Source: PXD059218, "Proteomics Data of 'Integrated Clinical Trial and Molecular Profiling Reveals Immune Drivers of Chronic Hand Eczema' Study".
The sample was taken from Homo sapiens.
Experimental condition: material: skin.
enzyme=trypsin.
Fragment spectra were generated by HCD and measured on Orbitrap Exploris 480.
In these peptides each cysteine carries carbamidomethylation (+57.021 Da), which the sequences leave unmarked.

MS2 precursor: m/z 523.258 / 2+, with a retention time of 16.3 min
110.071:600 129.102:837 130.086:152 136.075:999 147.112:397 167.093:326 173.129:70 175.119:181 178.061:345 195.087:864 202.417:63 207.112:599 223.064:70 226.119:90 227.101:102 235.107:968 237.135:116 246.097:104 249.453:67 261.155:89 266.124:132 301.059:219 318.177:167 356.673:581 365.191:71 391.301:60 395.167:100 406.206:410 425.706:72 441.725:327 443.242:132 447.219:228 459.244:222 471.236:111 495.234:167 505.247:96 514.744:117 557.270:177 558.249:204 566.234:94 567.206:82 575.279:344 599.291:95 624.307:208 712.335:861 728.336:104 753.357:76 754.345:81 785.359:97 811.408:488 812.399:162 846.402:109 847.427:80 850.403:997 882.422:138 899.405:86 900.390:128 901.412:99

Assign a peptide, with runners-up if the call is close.
YAVHQEGNK
Posterior probability: 99%
Lower-ranked matches: -

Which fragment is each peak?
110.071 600 imm(H)
129.102 837 y1-H2O
130.086 152 y1-NH3
136.075 999 imm(Y)
147.112 397 y1
167.093 326 none
173.129 70 none
175.119 181 none
178.061 345 none
195.087 864 none
202.417 63 none
207.112 599 a2
223.064 70 none
226.119 90 none
227.101 102 none
235.107 968 b2
237.135 116 internal VH
246.097 104 none
249.453 67 none
261.155 89 y2
266.124 132 internal HQ
301.059 219 none
318.177 167 y3
356.673 581 y6++
365.191 71 internal VHQ
391.301 60 none
395.167 100 internal HQE
406.206 410 y7++
425.706 72 none
441.725 327 y8++
443.242 132 a4
447.219 228 y4
459.244 222 none
471.236 111 b4
495.234 167 none
505.247 96 none
514.744 117 precursor-NH3++
557.270 177 y5-H2O
558.249 204 y5-NH3
566.234 94 none
567.206 82 none
575.279 344 y5
599.291 95 b5
624.307 208 none
712.335 861 y6
728.336 104 b6
753.357 76 none
754.345 81 none
785.359 97 b7
811.408 488 y7
812.399 162 none
846.402 109 none
847.427 80 none
850.403 997 none
882.422 138 none
899.405 86 b8
900.390 128 none
901.412 99 none